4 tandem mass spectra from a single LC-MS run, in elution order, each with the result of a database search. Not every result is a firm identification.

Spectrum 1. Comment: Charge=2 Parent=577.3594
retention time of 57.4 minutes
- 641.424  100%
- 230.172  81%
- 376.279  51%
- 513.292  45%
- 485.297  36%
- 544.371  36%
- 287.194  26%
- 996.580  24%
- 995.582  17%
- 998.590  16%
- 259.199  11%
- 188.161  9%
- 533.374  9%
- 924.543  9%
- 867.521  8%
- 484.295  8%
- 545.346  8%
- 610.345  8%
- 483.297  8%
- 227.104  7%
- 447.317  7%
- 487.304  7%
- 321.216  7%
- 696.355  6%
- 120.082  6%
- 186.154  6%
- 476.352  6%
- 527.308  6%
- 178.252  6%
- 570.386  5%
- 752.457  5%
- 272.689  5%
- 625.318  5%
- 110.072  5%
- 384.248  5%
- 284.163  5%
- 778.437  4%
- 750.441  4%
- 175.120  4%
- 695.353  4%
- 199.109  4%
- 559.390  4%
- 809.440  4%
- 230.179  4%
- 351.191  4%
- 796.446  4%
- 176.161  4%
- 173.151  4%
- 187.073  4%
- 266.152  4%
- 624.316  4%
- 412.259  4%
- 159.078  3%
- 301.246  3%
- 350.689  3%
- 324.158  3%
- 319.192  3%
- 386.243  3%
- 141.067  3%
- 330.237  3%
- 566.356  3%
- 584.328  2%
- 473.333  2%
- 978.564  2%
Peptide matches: {"[+229.1629]-GPEPPAK[+229.1629]": "85%"}
Theoretical neutral mass: 1152.6909 Da
Explained intensity: 64%
What each peak is:
376.28  y(1)+
447.32  y(2)+
544.37  y(3)+
641.42  y(4)+
321.22  y(4)++
867.52  y(6)+
287.19  b(1)+
384.25  b(2)+
513.29  b(3)+
610.35  b(4)+
778.44  b(6)+
752.46  y(5)-H2O+
259.20  a(1)+
485.30  a(3)+
750.44  a(6)+
199.11  int(PE-CO)
227.10  int(PE)
266.15  int(PPA)
324.16  int(PEP)
230.17  tag ion

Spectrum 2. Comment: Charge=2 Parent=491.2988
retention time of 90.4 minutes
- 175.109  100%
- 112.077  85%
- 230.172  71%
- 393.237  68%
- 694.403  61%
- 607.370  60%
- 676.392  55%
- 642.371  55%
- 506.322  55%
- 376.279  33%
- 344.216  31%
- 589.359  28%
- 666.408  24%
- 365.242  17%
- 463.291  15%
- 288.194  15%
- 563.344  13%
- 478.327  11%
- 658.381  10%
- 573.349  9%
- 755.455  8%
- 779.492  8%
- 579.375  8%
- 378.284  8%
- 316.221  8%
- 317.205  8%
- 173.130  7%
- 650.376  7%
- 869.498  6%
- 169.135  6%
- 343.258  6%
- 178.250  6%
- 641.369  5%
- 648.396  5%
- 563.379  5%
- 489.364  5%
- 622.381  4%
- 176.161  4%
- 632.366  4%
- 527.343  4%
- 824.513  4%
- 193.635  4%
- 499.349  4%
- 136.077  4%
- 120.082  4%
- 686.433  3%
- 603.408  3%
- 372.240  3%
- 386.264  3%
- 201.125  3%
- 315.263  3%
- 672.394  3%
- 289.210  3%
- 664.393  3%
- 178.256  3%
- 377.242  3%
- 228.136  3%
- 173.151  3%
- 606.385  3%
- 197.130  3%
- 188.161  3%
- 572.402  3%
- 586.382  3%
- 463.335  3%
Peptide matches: no confident match

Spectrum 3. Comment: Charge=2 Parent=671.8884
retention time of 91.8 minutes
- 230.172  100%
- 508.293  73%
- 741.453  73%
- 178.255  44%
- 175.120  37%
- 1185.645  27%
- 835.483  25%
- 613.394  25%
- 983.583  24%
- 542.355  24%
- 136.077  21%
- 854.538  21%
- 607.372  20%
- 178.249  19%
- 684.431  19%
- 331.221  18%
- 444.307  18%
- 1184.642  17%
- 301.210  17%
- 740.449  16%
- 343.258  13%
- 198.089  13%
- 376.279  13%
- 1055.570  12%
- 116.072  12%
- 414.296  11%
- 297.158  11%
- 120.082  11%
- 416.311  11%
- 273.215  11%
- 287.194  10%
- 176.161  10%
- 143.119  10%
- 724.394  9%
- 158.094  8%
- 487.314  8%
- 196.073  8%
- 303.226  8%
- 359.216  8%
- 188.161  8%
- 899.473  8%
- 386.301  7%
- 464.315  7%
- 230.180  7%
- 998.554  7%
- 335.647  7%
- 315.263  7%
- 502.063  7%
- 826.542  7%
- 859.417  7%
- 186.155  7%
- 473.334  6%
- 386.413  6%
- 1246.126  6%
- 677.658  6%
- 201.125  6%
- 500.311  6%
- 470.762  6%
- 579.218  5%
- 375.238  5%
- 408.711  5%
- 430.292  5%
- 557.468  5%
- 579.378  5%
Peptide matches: {"[+229.1629]-TIYLDYGIR": "85%"}
Theoretical neutral mass: 1341.7495 Da
Explained intensity: 37%
What each peak is:
175.12  y(1)+
508.29  y(4)+
899.47  y(7)+
331.22  b(1)+
444.31  b(2)+
607.37  b(3)+
835.48  b(5)+
998.55  b(6)+
1055.57  b(7)+
158.09  y(1)-NH3+
303.23  a(1)+
416.31  a(2)+
579.38  a(3)+
136.08  Y immonium
230.17  tag ion

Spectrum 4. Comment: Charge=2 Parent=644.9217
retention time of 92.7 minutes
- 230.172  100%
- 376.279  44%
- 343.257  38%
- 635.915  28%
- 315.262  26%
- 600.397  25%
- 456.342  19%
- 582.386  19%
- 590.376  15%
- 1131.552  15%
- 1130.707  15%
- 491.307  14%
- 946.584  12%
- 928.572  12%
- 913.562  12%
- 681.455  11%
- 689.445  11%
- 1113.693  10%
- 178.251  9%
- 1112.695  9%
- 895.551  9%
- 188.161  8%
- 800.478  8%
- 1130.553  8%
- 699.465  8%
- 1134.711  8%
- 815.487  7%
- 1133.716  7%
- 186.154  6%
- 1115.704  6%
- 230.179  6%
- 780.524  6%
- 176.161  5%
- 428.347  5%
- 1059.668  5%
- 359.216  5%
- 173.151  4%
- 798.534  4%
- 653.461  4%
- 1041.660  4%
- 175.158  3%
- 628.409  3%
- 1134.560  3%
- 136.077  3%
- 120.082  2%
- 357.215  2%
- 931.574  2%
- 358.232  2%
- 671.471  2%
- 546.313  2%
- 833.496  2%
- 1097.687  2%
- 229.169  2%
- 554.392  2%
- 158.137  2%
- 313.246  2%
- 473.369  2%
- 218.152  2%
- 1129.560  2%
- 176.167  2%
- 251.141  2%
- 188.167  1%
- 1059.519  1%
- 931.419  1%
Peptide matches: none found

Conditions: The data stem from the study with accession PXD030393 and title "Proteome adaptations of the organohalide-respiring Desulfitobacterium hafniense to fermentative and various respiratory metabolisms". The biological source of the sample is Desulfitobacterium hafniense DCB-2. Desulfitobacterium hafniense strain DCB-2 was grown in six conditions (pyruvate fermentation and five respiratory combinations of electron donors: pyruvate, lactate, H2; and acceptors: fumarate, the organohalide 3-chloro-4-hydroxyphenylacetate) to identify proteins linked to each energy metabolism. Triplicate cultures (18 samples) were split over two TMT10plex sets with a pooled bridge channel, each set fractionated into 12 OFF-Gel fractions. Sample conditions: strain: DCB-2; material: cells; extract: OFF-Gel peptide fraction; fraction: 06. Digestion was done with trypsin. Tandem mass spectra were obtained on Orbitrap Fusion Lumos by means of HCD fragmentation.